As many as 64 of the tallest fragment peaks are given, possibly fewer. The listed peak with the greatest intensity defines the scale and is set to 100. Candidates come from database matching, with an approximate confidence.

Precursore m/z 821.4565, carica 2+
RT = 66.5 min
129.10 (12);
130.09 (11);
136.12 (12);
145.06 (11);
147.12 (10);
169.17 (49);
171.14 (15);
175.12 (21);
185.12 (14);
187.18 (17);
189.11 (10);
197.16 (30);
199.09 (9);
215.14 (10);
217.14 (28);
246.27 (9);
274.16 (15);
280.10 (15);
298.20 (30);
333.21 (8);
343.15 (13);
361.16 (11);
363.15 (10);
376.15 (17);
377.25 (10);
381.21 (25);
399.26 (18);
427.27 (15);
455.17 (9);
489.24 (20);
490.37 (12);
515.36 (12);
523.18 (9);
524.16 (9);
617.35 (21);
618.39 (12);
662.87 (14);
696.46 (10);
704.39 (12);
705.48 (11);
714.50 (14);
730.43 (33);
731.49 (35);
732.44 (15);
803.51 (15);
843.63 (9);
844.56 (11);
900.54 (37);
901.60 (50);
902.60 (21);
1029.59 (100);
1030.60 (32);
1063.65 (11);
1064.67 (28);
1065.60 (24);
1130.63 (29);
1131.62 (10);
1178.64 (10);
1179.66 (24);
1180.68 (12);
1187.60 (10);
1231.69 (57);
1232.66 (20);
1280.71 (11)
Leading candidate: ITPVTTPEVISTVER
Estimated probability: 98%
Modified residues: none
Molecular formula: C72H124N18O25
Share of listed intensity explained: 31%
Explained peaks:
- 175.12: y1
- 187.18: a2
- 197.16: b2-H2O
- 215.14: b2
- 515.36: y9++
- 704.39: y6
- 714.50: y13++
- 803.51: y7
- 1029.59: y9
- 1030.60: y9 isotope
- 1130.63: y10
- 1131.62: y10 isotope
- 1231.69: y11
- 1232.66: y11 isotope

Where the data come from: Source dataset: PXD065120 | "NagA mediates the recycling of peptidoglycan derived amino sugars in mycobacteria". Sample organism: Mycolicibacterium smegmatis. Recorded for this sample: material: whole cells; medium: Middlebrook 7H9; time: mid-exponential phase (OD600 0.8); genotype: nagA deletion mutant. The digestion used trypsin. The instrument was Orbitrap Fusion. Fragment m/z values are accurate only to about 0.5.